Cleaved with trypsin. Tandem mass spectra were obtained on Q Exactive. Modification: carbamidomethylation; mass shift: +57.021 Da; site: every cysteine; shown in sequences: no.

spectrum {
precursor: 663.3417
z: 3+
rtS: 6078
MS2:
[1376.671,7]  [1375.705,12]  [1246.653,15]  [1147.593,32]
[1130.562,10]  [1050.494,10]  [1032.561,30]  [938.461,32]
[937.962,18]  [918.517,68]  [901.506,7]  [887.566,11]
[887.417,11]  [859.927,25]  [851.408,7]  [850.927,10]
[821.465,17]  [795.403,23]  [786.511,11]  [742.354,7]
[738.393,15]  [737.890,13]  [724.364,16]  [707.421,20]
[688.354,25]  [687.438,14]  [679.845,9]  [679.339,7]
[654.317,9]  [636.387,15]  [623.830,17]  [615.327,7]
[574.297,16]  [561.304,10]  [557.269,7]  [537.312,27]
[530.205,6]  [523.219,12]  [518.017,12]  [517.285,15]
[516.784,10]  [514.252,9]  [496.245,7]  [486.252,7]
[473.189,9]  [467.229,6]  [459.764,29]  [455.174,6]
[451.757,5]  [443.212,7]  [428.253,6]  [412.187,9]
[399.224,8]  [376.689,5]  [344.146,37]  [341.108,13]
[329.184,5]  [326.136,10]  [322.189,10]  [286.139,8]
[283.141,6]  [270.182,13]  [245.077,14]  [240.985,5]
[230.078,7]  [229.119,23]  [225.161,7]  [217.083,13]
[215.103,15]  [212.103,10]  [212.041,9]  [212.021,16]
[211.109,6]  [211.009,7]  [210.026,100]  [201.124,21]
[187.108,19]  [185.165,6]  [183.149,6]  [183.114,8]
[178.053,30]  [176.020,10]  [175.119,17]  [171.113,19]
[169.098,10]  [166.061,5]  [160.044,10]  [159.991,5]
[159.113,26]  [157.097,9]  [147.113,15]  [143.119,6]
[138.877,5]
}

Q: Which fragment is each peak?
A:
175.12  y1 +R
322.19  y2 +F
537.31  y4 +SK
636.39  y5 +V
707.42  y6 +A
821.47  y7 +N
918.52  y8 +P
459.76  y8^2+
1032.56  y9 +N
516.78  y9^2+
1147.59  y10 +D
574.30  y10^2+
1246.65  y11 +V
623.83  y11^2+
1375.71  y12 +E
688.35  y12^2+
737.89  y13^2+ +V
795.40  y14^2+ +D
859.93  y15^2+ +E
937.96  y17^2+ +GV
171.11  b2 +LG
270.18  b3 +V
399.22  b4 +E
514.25  b5 +D
742.35  b7 +VE
901.51  y8-NH3
1130.56  y10-NH3
615.33  y11-NH3^2+
679.34  y12-H2O^2+
679.85  y12-NH3^2+
850.93  y15-H2O^2+
851.41  y15-NH3^2+
496.25  b5-H2O
724.36  b7-H2O
938.46  b9-H2O
143.12  a2
157.10  internal-GV
159.11  internal-VS-CO
169.10  internal-VS-H2O
187.11  internal-VS
201.12  internal-VE-CO
211.11  internal-VE-H2O
212.10  internal-NP
215.10  internal-DV
217.08  internal-ED-CO
229.12  internal-VE
230.08  internal-DN
245.08  internal-ED
283.14  internal-PNA
286.14  internal-GVE
326.14  internal-VED-H2O
344.15  internal-VED
443.21  internal-VEDV
473.19  internal-EDVE
738.39  y13^2+ isotope

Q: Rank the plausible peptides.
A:
1. LGVEDVEVDNPNAVSKFR (confident)

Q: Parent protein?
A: DEAD-box ATP-dependent RNA helicase 7 (RH7, Q39189), residues 85 to 102; the same sequence is also encoded elsewhere (other genes: 2).

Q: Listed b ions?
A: b2, b3, b4, b5 and b7.

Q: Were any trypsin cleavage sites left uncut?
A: The chain stayed uncut after K16, which makes 1.